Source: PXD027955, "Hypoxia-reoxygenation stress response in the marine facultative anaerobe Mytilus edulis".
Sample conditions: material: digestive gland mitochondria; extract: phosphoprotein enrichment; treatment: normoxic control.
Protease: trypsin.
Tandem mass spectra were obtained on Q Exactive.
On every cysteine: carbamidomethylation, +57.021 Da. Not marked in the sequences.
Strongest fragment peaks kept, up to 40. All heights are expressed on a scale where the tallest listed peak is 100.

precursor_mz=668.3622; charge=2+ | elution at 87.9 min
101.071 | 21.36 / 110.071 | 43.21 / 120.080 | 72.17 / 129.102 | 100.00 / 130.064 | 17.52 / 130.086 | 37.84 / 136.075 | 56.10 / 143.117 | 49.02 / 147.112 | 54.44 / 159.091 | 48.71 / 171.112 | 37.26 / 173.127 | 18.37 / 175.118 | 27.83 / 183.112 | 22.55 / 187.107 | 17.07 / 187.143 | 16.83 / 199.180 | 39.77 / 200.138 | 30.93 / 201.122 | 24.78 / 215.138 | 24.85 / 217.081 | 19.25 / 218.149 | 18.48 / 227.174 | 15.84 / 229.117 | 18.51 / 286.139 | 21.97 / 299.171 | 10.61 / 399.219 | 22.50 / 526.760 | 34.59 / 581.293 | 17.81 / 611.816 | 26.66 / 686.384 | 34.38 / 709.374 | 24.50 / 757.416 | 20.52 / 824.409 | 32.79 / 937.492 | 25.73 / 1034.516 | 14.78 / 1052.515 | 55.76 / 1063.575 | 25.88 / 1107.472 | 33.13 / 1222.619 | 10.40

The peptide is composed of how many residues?
It contains 12 residues.

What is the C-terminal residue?
Lysine (K).

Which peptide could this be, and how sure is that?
{"LGIDLDKDFTAK": 0.99}

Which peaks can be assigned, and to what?
120.080 [immonium F], 129.102 [y1-H2O+], 130.086 [y1-NH3+], 143.117 [a2+], 147.112 [y1+], 171.112 [b2+], 200.138 [y2-H2O+], 201.122 [y2-NH3+], 218.149 [y2+], 229.117 [internal ID], 286.139 [internal GID], 399.219 [b4+], 526.760 [y9++], 581.293 [y5+], 611.816 [y11++], 709.374 [y6+], 824.409 [y7+], 937.492 [y8+], 1034.516 [y9-H2O+], 1052.515 [y9+], 1222.619 [y11+]

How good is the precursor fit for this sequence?
Theoretical m/z = 668.3614, thus error = +1.2 ppm.

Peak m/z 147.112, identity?
The ion observed at m/z 147.112 is y1+. It represents the last residue (K), charge 1+.

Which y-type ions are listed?
y1, y2, y5, y6, y7, y8, y9 and y11.